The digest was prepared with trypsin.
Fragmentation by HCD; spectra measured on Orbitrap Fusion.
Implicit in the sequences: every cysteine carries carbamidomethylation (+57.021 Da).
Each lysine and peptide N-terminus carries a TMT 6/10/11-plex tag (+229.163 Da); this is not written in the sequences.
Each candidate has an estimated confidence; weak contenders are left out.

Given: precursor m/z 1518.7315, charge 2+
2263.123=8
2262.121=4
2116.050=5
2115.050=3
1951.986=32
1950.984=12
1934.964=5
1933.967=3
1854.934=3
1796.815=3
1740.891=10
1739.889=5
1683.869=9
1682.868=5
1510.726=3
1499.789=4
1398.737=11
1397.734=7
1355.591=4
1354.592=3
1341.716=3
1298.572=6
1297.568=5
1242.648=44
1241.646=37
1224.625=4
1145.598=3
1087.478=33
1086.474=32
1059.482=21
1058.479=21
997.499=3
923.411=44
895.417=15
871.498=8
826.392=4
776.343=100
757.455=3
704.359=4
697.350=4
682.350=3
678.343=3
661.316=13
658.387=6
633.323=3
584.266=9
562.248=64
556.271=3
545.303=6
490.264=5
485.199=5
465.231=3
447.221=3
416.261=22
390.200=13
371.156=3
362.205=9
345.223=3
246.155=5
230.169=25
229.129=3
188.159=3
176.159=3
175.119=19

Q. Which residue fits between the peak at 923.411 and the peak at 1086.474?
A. Taking the difference yields 163.063, in agreement with tyrosine (Y), residue mass 163.063.

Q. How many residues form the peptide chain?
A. Number of residues: 27.

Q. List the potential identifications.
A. CGDVDFYPNGPSTGVPGSENVIEAVAR (confident, 99%)

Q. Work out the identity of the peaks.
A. b5 at 776.343; b3 at 562.248; b6 at 923.411; y12 M+1 at 1242.648; y12 at 1241.646; b7 M+1 at 1087.478; b7 at 1086.474; tag ion at 230.169; y4 at 416.261; a7 M+1 at 1059.482; a7 at 1058.479; y1 at 175.119; a6 at 895.417; b1 at 390.200; b4 at 661.316; y20 at 1950.984; y14 M+1 at 1398.737; internal PGSENV at 584.266; a1 at 362.205; y17 M+1 at 1683.869; y8 at 871.498; y14 at 1397.734; b9 M+1 at 1298.572; y6 at 658.387; y5 at 545.303; y2 at 246.155; b9 at 1297.568; y20-NH3 M+1 at 1934.964; y17 at 1682.868; internal PGSEN at 485.199; y18 at 1739.889; y12-NH3 at 1224.625; b10 M+1 at 1355.591; b2 at 447.221; y7 at 757.455; y20-NH3 at 1933.967; a4 at 633.323; y2-NH3 at 229.129; internal PGSE at 371.156; b10 at 1354.592; y3 at 345.223

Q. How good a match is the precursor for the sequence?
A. The m/z calculates to 1518.7322, so the error is -0.4 ppm.

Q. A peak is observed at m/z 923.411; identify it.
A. Ion b6 is the peak at m/z 923.411: the first 6 residues (CGDVDF), charge 1+.